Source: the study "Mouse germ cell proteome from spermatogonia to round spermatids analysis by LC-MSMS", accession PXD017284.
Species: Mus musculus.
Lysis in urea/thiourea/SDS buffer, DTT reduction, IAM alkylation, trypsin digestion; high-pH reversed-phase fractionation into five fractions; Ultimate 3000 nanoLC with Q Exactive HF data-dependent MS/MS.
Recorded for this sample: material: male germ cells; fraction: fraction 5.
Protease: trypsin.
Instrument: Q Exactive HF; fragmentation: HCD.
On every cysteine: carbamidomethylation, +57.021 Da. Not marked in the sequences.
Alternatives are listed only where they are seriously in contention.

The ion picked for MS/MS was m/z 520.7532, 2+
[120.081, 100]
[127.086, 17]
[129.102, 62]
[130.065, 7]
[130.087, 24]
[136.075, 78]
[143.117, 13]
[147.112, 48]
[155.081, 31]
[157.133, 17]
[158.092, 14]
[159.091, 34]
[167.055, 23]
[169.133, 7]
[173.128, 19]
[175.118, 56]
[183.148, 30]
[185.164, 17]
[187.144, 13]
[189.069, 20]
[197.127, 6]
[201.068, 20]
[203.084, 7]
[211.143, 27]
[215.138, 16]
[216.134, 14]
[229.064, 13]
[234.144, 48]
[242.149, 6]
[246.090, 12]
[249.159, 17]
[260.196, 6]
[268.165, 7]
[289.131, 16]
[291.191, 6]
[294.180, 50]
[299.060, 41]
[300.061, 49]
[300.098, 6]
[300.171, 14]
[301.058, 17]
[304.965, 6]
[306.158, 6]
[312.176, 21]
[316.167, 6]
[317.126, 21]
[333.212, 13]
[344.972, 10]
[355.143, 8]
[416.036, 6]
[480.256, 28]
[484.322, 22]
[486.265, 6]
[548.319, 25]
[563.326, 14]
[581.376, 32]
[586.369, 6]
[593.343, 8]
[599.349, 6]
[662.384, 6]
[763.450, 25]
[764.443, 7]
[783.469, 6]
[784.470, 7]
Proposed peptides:
1) MNAMLWFK	99%
PTMs: none
Precursor error: -6.2 ppm
Species: Mus musculus
Observed mass: 1039.492 Da
Interpreted peaks:
120.081,imm(F)
129.102,y1-H2O
130.087,y1-NH3
147.112,y1
159.091,imm(W)
229.064,b2-NH3
246.090,b2
289.131,a3
294.180,y2
300.098,b3-NH3
316.167,int. AML
317.126,b3
480.256,y3
593.343,y4